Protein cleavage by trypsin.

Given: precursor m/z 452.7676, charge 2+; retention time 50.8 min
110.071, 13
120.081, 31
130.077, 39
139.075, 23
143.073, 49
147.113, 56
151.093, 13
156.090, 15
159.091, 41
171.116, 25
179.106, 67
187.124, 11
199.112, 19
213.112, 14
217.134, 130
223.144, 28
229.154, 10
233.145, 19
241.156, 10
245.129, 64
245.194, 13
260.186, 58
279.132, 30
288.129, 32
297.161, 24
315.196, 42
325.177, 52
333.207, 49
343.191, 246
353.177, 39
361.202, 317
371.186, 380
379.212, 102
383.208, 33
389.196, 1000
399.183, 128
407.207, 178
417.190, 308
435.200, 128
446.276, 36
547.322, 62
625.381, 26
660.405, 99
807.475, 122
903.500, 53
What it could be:
- PFITWLK, fairly confident, 85%
Calculated monoisotopic mass: 903.5218 Da
Explained intensity: 15%
Bonds covered: 5 of 6
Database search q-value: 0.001
Precursor neutral mass: 903.521 Da
Peak annotations: y1 = 147.11 | y3 = 446.28 | y4 = 547.32 | y5 = 660.41 | y6 = 807.48 | b2 = 245.13 | a2 = 217.13 | Imm-F = 120.08 | Imm-W = 159.09